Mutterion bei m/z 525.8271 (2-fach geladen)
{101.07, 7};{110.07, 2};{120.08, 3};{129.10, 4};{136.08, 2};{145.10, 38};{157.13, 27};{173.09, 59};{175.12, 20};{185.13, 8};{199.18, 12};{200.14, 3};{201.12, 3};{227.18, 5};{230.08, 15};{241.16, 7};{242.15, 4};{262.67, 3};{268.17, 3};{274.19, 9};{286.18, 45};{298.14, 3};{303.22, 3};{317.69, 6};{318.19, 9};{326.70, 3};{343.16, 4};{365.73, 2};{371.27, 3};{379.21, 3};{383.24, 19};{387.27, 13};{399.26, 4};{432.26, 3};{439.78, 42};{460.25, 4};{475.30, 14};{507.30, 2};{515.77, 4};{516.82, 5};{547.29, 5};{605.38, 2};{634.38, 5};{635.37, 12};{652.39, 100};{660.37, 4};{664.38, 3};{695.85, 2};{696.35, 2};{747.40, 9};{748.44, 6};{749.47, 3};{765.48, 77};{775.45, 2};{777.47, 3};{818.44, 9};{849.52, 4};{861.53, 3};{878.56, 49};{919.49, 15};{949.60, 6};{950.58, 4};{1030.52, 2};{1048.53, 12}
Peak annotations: y1 175.12 | y2 274.19 | y3 387.27 | y4++ 262.67 | y5 652.39 | y5++ 326.70 | y6 765.48 | y6++ 383.24 | y7 878.56 | y7++ 439.78 | y8 949.60 | y8++ 475.30 | b2 173.09 | b3 286.18 | b4 399.26 | b6 664.38 | b7 777.47 | y4-NH3 507.30 | y5-NH3 635.37 | y5-NH3++ 318.19 | y7-NH3 861.53 | b3-H2O 268.17 | a2 145.10 | a4 371.27 | a7 749.47 | precursor-H2O++ 516.82 | internal AL-CO 157.13 | internal AL 185.13 | internal LI-CO 199.18 | internal LI 227.18 | internal IQ 242.15 | internal IQH 379.21 | Q immonium 101.07 | H immonium 110.07
Peptide matches:
* TALIQHLVR (99%)
Modifications: none | Monoisotopic mass: 1049.6346 Da | Precursor mass error: +4.8 ppm | Cleavages seen: 8 of 8 | Neutral mass: 1049.640 Da | Order taken from the database: none

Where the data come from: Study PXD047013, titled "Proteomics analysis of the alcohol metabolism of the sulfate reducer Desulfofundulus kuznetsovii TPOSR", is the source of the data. Source organism: Desulfofundulus sp. TPOSR. The sample: strain: TPOSR (DSM 110707); genome: GCF_011393055.1; material: cells; treatment: lactate (20 mM) as electron donor; time: mid-exponential phase. Proteins were digested with trypsin. Acquisition details: instrument Orbitrap Exploris 480, fragmentation HCD.